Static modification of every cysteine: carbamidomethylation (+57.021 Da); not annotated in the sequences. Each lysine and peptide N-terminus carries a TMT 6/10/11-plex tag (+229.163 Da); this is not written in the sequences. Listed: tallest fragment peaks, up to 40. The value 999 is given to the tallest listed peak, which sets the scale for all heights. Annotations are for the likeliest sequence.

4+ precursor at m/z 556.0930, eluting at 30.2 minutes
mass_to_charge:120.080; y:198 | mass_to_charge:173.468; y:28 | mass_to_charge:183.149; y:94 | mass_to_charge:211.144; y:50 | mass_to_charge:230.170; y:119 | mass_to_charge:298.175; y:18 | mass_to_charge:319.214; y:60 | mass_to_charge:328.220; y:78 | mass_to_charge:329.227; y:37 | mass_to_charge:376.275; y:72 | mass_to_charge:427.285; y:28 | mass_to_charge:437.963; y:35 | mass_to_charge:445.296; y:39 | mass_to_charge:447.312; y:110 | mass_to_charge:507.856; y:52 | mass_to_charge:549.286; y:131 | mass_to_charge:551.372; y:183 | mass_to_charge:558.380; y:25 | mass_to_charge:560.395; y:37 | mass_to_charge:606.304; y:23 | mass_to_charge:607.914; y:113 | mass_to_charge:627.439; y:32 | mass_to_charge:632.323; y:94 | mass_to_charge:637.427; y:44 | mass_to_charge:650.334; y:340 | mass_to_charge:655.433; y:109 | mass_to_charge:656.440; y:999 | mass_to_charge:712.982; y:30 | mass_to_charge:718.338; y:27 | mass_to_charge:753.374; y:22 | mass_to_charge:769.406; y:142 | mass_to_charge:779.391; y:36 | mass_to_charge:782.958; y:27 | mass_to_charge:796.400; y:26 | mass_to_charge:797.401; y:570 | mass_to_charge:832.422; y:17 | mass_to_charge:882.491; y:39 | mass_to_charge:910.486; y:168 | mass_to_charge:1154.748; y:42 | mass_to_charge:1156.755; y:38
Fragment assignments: 376.275: y1, 447.312: y2, 560.395: y3, 329.227: y4^2, 507.856: y5^2, 551.372: y6^2, 607.914: y7^2, 656.440: y8^2, 437.963: y8^3, 712.982: y9^2, 549.286: b3, 650.334: b4, 797.401: b5, 910.486: b6, 782.958: b10^2, 632.323: b4-H2O, 779.391: b5-H2O, 769.406: a5, 882.491: a6, 183.149: int(LP-CO), 211.144: int(LP), 298.175: int(PLS), 427.285: int(SK-H2O), 445.296: int(SK), 558.380: int(LSK), 655.433: int(PLSK), 120.080: Imm-F, 230.170: intact tag
Best match: GFDTFLPLSKPIAK
ID confidence: very high
Monoisotopic mass: 2220.3491 Da
Error: -2.8 ppm
Intensity explained: 90%
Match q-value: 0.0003
Species: Chaetomium thermophilum
Observed mass: 2220.343 Da
Stretches of unproven order: G1-D3

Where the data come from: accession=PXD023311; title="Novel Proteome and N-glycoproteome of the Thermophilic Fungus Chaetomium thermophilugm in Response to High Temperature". The sample comes from Thermochaetoides thermophila. Proteins were digested with trypsin. Instrument = Q Exactive Plus; fragmentation = HCD.